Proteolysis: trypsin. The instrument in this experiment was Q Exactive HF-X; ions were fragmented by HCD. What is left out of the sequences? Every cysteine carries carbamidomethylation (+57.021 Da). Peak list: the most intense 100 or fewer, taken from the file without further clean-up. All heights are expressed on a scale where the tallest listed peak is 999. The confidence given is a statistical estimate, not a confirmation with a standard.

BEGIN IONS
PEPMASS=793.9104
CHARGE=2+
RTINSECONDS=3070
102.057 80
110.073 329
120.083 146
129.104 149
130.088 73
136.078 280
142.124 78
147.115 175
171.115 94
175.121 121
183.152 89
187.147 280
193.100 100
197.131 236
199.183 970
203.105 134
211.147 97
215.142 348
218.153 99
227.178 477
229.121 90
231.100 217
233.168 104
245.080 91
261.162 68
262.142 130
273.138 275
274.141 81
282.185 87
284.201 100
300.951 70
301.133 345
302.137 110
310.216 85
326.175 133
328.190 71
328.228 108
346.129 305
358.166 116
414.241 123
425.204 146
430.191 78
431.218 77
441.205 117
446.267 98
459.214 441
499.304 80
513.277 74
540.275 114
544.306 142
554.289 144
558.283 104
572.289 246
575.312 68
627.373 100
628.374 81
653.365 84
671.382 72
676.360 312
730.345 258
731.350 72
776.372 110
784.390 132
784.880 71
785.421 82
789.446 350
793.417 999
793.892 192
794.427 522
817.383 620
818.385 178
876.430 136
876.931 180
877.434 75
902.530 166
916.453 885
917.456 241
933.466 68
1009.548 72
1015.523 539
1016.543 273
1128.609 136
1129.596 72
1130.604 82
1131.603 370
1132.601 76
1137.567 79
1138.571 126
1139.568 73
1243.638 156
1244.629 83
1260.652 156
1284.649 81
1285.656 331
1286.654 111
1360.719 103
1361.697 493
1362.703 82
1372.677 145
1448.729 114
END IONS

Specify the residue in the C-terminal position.
Lysine, symbol K.

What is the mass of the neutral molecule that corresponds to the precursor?
With 1.00728 as the proton mass, (m/z − 1.00728) × 2 = 1585.806 Da.

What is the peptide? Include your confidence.
LTEDLVVSGTFYDK
Confidence in the match: very high, 99%
Runners-up: none

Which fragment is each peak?
immonium E 102.057; immonium F 120.083; y1-H2O+ 129.104; y1-NH3+ 130.088; immonium Y 136.078; y1+ 147.115; a2+ 187.147; b2-H2O+ 197.131; b2+ 215.142; y2+ 262.142; b3-H2O+ 326.175; internal-DLV 328.190; internal-TED 346.129; internal-EDL 358.166; y3+ 425.204; a4+ 431.218; b4-H2O+ 441.205; b4+ 459.214; b5-H2O+ 554.289; b6-H2O+ 653.365; y6+ 730.345; y6+ isotope 731.350; y7+ 817.383; y7+ isotope 818.385; y8+ 916.453; y8+ isotope 917.456; y9+ 1015.523; y10+ 1128.609; y11+ 1243.638; y12+ 1372.677

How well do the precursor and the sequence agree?
The expected m/z is 793.9011, making the error +11.8 ppm.

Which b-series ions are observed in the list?
b2 and b4.

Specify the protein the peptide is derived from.
Polymer-forming cytoskeletal protein (RAK27_12920, A0AAW9JY52, Carnobacterium maltaromaticum), residues 78 to 91.